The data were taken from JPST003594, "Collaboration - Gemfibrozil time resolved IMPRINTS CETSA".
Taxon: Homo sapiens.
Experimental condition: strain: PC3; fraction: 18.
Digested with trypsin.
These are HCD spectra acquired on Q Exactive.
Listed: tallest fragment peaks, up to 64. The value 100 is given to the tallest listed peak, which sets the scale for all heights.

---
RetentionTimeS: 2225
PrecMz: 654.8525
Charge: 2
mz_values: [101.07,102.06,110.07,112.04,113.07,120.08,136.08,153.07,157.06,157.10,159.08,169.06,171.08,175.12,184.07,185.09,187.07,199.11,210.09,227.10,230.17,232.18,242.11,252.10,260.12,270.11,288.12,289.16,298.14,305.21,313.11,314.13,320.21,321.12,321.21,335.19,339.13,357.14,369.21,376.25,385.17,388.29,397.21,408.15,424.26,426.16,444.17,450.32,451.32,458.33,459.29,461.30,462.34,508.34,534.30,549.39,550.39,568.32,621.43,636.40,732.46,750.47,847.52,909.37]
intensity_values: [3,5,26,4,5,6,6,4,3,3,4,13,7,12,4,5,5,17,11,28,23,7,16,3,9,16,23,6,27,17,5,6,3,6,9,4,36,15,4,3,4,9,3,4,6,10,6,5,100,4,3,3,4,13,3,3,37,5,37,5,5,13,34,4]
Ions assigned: y1 +K[TMTpro] (451.32), y2 +V (550.39), y3 +A (621.43), y4 +E (750.47), y5 +P (847.52), y5²⁺ (424.26), b2 +[Acetyl]-SG (187.07), b3 +T (288.12), y4-H2O (732.46), b2-H2O (169.06), b3-H2O (270.11), b4-H2O (357.14), b5-H2O (444.17), a1 (102.06), a2 (159.08), a3 (260.12), internal SP-CO (157.10), internal SP (185.09), internal PE-CO (199.11), internal PE (227.10), internal PEA (298.14), internal SPE (314.13), internal SPEA (385.17), internal PEAV (397.21), tag ion (305.21)
Likeliest peptide: [Acetyl]-SGTSSPEAVK[TMTpro] (0.99)
Elemental formula: C49[13C]7H94N12[15N]2O21; Calculated mass: 1307.6894 Da; Error: +0.8 ppm; Bond coverage: 7 of 9; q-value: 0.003; From protein: Protein MON2 homolog (MON2, Q7Z3U7); Position in protein: 2-11; Precursor neutral mass: 1307.690 Da; Order not shown by the fragments: S1-G2